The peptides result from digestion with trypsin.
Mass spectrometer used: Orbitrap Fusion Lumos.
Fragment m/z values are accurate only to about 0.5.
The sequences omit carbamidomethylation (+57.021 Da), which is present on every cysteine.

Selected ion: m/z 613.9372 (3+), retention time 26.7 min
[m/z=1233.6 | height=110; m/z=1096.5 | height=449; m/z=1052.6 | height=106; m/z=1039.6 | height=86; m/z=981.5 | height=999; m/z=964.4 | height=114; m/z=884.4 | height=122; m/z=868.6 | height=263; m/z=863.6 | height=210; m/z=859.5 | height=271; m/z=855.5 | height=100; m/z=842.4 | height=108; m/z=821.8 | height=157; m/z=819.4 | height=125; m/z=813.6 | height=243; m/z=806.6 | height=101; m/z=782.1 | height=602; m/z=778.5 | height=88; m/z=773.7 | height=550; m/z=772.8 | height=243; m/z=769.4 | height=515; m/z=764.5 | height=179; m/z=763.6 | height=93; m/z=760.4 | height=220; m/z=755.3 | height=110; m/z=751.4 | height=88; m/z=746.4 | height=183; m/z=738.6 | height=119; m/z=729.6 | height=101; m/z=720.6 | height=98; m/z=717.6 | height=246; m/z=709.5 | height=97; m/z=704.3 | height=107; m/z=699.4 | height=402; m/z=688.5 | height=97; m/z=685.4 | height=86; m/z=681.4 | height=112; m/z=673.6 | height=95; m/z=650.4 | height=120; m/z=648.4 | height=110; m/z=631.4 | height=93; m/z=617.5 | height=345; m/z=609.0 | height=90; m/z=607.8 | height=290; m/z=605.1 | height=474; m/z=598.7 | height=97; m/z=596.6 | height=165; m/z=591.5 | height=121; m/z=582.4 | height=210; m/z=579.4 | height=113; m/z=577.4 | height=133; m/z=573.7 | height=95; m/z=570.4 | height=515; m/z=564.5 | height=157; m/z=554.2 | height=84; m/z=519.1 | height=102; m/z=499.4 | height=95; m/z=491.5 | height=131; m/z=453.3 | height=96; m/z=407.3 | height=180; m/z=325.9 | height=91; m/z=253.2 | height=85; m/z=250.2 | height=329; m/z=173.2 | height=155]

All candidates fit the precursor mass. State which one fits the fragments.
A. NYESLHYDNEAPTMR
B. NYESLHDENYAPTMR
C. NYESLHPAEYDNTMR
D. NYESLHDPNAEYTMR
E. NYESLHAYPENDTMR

Candidate D. b and y ions matched in the spectrum: 9 for A, 12 for B, 8 for C, 14 for D and 8 for E.

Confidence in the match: 99%
Ion assignments: 250.2 [a2], 407.3 [y3 or b3], 491.5 [y8^2+], 570.4 [y4], 579.4 [a5], 617.5 [y10^2+], 681.4 [y5-H2O], 699.4 [y5], 717.6 [y12^2+ or b12^2+], 782.1 [y13^2+], 859.5 [b7], 863.6 [y14^2+], 884.4 [y7], 981.5 [y8], 1052.6 [b9-H2O], 1096.5 [y9], 1233.6 [y10]